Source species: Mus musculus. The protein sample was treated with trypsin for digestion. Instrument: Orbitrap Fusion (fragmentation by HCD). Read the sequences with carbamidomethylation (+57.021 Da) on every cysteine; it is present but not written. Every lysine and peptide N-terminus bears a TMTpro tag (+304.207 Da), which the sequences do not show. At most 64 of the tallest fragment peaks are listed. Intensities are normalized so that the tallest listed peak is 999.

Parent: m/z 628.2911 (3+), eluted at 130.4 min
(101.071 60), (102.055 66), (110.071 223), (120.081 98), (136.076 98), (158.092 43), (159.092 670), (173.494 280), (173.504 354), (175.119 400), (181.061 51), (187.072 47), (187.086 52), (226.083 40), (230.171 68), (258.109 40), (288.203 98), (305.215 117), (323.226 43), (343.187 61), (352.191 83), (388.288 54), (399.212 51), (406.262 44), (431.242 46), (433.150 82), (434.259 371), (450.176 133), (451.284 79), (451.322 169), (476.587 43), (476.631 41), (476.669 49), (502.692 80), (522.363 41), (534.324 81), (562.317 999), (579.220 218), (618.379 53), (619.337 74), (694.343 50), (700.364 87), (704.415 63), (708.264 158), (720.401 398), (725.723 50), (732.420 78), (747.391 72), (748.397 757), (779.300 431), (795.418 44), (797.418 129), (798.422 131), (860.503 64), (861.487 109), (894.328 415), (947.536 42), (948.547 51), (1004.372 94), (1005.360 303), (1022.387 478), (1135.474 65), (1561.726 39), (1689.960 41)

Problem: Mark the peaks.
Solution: 175.119 = y1+ | 450.176 = y3+ | 579.220 = y4+ | 708.264 = y5+ | 779.300 = y6+ | 894.328 = y7+ | 1022.387 = y8+ | 1135.474 = y9+ | 434.259 = b1+ | 562.317 = b2+ | 748.397 = b3+ | 861.487 = b4+ | 158.092 = y1-NH3+ | 433.150 = y3-NH3+ | 1004.372 = y8-H2O+ | 1005.360 = y8-NH3+ | 502.692 = y8-H2O++ | 406.262 = a1+ | 534.324 = a2+ | 720.401 = a3+ | 187.072 = internal DA | 101.071 = immonium Q | 102.055 = immonium E | 159.092 = immonium W | 305.215 = tag ion

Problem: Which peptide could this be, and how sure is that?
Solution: EQWIQDAEECDR
Match confidence: very high
Lower-ranked matches: none in contention

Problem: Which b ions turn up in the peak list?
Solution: b1, b2, b3 and b4.

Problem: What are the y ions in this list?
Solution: y1, y3, y4, y5, y6, y7, y8 and y9.

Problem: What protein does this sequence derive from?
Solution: Pre-mRNA-processing factor 6 (Prpf6, Q91YR7), residues 504 to 515.

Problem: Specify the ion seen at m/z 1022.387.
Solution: At m/z 1022.387: y8+, corresponding to the last 8 residues (QDAEECDR), charge 1+.